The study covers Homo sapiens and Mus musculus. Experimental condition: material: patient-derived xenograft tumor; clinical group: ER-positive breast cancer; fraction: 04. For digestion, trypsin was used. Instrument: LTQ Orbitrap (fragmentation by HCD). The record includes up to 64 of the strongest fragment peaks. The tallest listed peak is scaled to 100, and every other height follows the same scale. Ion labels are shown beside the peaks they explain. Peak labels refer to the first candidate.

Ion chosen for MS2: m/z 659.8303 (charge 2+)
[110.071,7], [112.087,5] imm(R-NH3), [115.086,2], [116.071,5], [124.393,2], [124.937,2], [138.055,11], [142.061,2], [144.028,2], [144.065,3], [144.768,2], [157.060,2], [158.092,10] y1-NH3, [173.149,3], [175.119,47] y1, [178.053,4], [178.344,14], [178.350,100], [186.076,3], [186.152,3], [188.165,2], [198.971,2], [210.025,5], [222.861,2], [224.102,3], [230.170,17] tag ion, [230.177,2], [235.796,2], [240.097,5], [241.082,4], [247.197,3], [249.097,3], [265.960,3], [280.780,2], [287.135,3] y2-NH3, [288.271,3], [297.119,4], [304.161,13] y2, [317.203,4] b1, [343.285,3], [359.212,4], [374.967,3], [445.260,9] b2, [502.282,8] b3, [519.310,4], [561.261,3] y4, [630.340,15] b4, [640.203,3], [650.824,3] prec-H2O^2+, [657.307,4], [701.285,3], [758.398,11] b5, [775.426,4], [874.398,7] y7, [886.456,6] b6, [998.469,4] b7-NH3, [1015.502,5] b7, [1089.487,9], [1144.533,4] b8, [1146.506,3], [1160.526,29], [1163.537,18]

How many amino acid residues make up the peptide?
9 residues.

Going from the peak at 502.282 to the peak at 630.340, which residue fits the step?
It works out to 128.058, which fits glutamine (Q) (residue mass 128.059).

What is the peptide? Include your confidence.
(tmt)-SQGQQQEER (prob. 0.99)

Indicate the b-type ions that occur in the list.
b1, b2, b3, b4, b5, b6, b7 and b8.